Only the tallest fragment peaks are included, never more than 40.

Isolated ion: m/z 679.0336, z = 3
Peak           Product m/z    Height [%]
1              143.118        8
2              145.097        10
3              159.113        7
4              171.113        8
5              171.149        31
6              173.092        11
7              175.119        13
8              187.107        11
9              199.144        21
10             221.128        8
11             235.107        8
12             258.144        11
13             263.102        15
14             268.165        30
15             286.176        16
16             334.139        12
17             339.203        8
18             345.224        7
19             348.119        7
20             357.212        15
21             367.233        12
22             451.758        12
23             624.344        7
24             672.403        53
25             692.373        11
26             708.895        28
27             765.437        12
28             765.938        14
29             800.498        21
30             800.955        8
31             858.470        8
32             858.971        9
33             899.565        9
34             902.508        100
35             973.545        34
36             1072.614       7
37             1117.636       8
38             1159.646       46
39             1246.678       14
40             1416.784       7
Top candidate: ATFDALGIEW[+31.9898]VKPVSTIR (0.90)
Monoisotopic mass: 2034.0786 Da
Error: +0.2 ppm
Share of listed intensity explained: 35%
Cleavages seen: 11 of 17
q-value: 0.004
From protein: 5,10-methylenetetrahydromethanopterin reductase (mer, O27784)
Order taken from the database: A1-T2, G7-I8, P13-I17
Interpreted peaks:
| m/z | ion |
|---|---|
| 145.10 | a2 |
| 173.09 | b2 |
| 175.12 | y1 |
| 334.14 | internal FDA |
| 672.40 | y6 |
| 708.90 | y12++ |
| 765.44 | y13++ |
| 765.94 | y13++ isotope |
| 800.50 | y7 |
| 800.96 | y14++ |
| 858.47 | y15++ |
| 858.97 | y15++ isotope |
| 899.57 | y8 |
| 1117.64 | y9 |
| 1246.68 | y10 |
| 1416.78 | y12 |

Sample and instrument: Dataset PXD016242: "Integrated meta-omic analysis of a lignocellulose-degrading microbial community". Sample details: organism: SEM1b microbial consortium (Ruminiclostridium thermocellum, Coprothermobacter proteolyticus, Methanothermobacter thermautotrophicus and others); material: cells from culture; medium: spruce cellulose medium; time: 13 h. Digestion of the proteins employed trypsin. Spectra were acquired by HCD fragmentation; the instrument was Q Exactive.